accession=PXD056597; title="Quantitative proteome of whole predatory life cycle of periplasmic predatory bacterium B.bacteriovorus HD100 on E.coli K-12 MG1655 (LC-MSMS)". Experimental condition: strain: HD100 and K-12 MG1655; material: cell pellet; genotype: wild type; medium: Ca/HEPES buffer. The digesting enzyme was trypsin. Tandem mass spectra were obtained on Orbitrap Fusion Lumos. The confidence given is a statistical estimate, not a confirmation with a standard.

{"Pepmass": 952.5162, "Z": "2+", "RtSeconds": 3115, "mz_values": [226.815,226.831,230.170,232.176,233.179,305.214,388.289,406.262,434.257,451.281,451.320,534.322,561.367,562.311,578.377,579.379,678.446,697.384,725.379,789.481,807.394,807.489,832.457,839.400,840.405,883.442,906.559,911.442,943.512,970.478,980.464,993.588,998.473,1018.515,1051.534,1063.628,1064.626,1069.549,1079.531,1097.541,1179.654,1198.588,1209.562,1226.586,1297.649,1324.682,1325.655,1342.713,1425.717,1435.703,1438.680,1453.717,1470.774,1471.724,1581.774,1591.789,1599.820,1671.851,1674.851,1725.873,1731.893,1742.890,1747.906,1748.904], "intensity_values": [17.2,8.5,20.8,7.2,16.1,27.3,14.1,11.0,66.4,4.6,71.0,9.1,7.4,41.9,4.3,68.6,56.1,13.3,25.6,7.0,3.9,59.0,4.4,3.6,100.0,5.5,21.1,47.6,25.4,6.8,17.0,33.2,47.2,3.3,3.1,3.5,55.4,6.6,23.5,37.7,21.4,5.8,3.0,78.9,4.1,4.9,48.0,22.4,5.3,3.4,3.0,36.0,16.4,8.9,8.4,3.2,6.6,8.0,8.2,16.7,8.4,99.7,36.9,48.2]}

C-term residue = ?
Lysine, K.

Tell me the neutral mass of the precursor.
The calculation (m/z − 1.00728) × 2 returns 1903.018 Da.

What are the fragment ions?
y(1) +K[TMTpro] (451.320), y(2) +Q (579.379), y(3) +V (678.446), y(4) +E (807.489), y(5) +V (906.559), y(6) +S (993.588), y(7) +A (1064.626), y(8) +D (1179.654), y(9) +Y (1342.713), y(10) +Q (1470.774), b(1) +[TMTpro]-E (434.257), b(2) +Q (562.311), b(3) +Y (725.379), b(4) +D (840.405), b(5) +A (911.442), b(6) +S (998.473), b(7) +V (1097.541), b(8) +E (1226.586), b(9) +V (1325.655), b(10) +Q (1453.717), y(2)-H2O (561.367), y(4)-H2O (789.481), b(6)-H2O (980.464), b(7)-H2O (1079.531), b(8)-NH3 (1209.562), b(10)-H2O (1435.703), a(1) (406.262), a(2) (534.322), a(3) (697.384), a(5) (883.442), a(6) (970.478), a(7) (1069.549), a(8) (1198.588), a(10) (1425.717), p-H2O^2 (943.512), intact tag (305.214)

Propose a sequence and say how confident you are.
[TMTpro]-EQYDASVEVQK[TMTpro], probability 99%

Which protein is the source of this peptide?
cytochrome-c oxidase (fixN, Q6MK05), residues 469 to 479.

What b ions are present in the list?
b1, b2, b3, b4, b5, b6, b7, b8, b9 and b10.

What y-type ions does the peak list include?
y1, y2, y3, y4, y5, y6, y7, y8, y9 and y10.

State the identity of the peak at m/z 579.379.
That's y(2) at m/z 579.379, in other words the last 2 residues (QK), charge 1+.